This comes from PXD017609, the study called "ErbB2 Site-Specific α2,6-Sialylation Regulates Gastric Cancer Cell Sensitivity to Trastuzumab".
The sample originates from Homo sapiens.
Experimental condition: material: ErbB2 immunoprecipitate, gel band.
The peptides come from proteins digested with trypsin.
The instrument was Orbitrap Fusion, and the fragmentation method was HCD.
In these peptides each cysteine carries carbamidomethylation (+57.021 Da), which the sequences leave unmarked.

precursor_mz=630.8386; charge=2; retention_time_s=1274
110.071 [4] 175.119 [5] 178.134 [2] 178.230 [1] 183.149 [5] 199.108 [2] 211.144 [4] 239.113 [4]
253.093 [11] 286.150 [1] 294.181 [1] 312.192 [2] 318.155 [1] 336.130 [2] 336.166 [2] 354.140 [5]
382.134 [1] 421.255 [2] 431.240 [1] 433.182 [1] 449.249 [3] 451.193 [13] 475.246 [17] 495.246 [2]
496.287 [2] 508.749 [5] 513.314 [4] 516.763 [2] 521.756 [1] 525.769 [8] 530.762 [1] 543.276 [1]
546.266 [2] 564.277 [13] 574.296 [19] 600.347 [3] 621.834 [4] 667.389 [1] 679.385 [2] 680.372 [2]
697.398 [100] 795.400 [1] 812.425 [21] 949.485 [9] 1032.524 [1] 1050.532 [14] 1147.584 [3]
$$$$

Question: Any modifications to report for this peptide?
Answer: No.

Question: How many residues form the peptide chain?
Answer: It contains 11 residues.

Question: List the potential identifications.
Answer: LPTHDPSPLQR
Posterior probability: 0.99

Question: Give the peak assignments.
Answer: y(1) at 175.119; y(4) at 513.314; y(5) at 600.347; y(6) at 697.398; y(7) at 812.425; y(8) at 949.485; y(8)^2 at 475.246; y(9) at 1050.532; y(9)^2 at 525.769; y(10) at 1147.584; y(10)^2 at 574.296; b(2) at 211.144; b(3) at 312.192; b(4) at 449.249; b(5) at 564.277; y(2)-NH3 at 286.150; y(4)-NH3 at 496.287; y(6)-H2O at 679.385; y(6)-NH3 at 680.372; y(7)-NH3 at 795.400; y(9)-H2O at 1032.524; y(9)-H2O^2 at 516.763; b(3)-H2O at 294.181; b(4)-H2O at 431.240; b(5)-H2O at 546.266; a(2) at 183.149; a(4) at 421.255; parent-H2O^2 at 621.834; int. PT at 199.108; int. TH at 239.113; int. HD at 253.093; int. PTH-H2O at 318.155; int. THD-H2O at 336.130; int. PTH at 336.166; int. THD at 354.140; int. PTHD at 451.193; imm H at 110.071